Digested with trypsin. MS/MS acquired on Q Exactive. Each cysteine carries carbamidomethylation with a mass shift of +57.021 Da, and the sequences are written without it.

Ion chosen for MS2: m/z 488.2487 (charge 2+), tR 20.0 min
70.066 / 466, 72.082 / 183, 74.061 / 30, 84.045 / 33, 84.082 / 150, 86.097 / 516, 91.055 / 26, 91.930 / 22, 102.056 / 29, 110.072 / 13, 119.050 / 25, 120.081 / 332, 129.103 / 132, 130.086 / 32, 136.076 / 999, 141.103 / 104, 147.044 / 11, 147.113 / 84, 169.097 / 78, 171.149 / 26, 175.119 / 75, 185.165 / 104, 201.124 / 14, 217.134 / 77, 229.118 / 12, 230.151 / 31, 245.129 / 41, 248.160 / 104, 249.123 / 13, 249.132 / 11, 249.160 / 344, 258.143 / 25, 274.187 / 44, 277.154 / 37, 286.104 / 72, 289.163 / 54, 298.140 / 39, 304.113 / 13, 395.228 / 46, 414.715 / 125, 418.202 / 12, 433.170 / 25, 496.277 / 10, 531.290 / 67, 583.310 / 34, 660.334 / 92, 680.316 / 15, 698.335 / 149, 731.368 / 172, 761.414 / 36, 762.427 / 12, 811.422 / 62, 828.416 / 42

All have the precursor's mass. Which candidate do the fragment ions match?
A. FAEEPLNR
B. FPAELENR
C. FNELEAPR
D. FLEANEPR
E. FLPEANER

B

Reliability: confident, 99%
Fragment annotation:
- 70.066: immonium P
- 84.045: immonium E-H2O
- 86.097: immonium L/I
- 102.056: immonium E
- 120.081: immonium F
- 175.119: y1
- 217.134: a2
- 245.129: b2
- 289.163: y2
- 298.140: int PAE
- 414.715: y7(2+)
- 418.202: y3
- 531.290: y4
- 660.334: y5
- 731.368: y6
- 828.416: y7